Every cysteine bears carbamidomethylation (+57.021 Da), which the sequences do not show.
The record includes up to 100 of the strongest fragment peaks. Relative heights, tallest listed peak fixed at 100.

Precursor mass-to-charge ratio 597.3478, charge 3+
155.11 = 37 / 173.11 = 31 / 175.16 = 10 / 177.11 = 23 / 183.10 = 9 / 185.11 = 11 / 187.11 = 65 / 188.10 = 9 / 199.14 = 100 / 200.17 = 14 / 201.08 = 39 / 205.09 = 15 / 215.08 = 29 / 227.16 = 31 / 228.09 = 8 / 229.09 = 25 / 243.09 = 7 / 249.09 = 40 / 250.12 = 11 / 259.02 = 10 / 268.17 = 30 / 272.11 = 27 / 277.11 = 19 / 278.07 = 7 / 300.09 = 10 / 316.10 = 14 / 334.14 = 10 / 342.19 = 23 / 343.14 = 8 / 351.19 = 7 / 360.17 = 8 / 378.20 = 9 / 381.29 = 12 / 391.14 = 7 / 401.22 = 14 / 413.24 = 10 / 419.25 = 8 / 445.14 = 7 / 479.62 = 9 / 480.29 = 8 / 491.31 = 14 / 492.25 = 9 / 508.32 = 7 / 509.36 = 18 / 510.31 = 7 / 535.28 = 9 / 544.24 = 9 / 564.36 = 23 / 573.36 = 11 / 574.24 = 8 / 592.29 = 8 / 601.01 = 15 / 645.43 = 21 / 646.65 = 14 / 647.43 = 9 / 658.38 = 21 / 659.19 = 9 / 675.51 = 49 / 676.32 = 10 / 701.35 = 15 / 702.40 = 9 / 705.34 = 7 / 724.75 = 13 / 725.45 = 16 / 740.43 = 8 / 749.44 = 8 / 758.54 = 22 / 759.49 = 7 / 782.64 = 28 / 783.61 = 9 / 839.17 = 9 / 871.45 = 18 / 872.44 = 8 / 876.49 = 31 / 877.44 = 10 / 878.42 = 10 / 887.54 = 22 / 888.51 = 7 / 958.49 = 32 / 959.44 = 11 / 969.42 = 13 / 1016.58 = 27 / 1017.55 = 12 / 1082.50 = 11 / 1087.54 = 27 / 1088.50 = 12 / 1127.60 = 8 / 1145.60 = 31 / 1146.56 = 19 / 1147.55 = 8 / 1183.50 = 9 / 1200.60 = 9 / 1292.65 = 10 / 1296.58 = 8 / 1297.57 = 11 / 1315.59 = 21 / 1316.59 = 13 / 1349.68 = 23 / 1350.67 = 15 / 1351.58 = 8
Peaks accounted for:
155.11 → y1 +K[Label:13C(6)15N(2)]
268.17 → y2 +I
381.29 → y3 +I
509.36 → y4 +Q
645.43 → y5 +K[Label:13C(6)15N(2)]
758.54 → y6 +L
887.54 → y7 +E
1016.58 → y8 +E
1145.60 → y9 +E
1292.65 → y10 +F
1349.68 → y11 +G
675.51 → y11++
782.64 → y13++ +DV
839.17 → y14++ +L
227.16 → b2 +IL
342.19 → b3 +D
705.34 → b12++
491.31 → y4-H2O
740.43 → y6-H2O
480.29 → b5-H2O
199.14 → a2
413.24 → a4
564.36 → b10-H2O++ or y9-H2O++
573.36 → y9++ or b10++
510.31 → y4 M+1
759.49 → y6 M+1
888.51 → y7 M+1
1017.55 → y8 M+1
1146.56 → y9 M+1
1350.67 → y11 M+1
Peptide candidates:
1. ILDVGFEEELK[Label:13C(6)15N(2)]QIIK[Label:13C(6)15N(2)] (0.99)
Molecular formula: C70[13C]12H136N14[15N]4O25; Monoisotopic mass: 1789.0208 Da; Mass error: +0.4 ppm; Matched intensity: 39%; From protein: ATP-dependent RNA helicase DDX18 (DDX18, Q9NVP1); Measured neutral mass: 1789.022 Da

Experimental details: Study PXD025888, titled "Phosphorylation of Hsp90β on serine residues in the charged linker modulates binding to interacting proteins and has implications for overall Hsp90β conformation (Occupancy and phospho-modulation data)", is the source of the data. Taxon: Homo sapiens. Source instrument: Orbitrap Fusion. The fragment scans are low resolution (about ±0.5 m/z).